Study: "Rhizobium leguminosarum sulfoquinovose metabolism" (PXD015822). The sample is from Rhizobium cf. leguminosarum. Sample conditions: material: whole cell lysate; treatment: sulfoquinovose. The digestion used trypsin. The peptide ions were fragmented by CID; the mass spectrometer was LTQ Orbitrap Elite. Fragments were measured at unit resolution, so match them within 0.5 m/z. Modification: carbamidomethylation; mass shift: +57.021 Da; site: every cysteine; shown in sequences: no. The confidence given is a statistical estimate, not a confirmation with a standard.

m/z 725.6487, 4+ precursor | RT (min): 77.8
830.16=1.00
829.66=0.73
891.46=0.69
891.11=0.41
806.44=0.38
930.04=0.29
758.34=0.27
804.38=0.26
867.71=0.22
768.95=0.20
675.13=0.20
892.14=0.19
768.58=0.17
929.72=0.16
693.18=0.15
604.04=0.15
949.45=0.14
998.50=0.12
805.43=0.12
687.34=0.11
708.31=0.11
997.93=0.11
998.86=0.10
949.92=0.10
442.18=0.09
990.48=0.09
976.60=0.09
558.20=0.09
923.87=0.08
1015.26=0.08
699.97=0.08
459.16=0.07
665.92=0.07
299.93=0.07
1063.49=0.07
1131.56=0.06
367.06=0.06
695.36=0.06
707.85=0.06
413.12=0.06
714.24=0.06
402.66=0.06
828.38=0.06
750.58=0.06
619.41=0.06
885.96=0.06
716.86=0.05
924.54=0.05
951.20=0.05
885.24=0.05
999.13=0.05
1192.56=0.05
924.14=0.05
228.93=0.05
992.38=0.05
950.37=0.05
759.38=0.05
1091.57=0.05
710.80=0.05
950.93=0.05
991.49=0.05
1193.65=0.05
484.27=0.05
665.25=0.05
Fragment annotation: 804.38 is y8, 1131.56 is y11 +VEV, 558.20 is y16+++, 949.45 is y18++ +PE, 998.50 is y19++ +P, 768.58 is y22+++ +GHN, 806.44 is y23+++ +I, 830.16 is y24+++ +A, 867.71 is y25+++ +I, 891.46 is y26+++ +A, 929.72 is y27+++ +D, 228.93 is b2 +ID, 413.12 is b4 +AI, 484.27 is b5 +A, 828.38 is b16++, 990.48 is b19-NH3++ or b19-H2O++, 805.43 is y8 isotope
Ranking:
1) IDAIAIGHNPPEDVNVIVEVPVGGHPIK (very high)
Mods: none | Formula: C131H211N35O39 | Mass error: +1.8 ppm | Backbone bonds with an ion: 12 of 27 | Protein: Inorganic pyrophosphatase (ppa, A0A7Y2R880) | Residues: 3-30 | Neutral mass: 2898.566 Da | Residues whose order the peaks leave open: G7-N9, P11-E12, D13-V16, V18-V20, P21-K28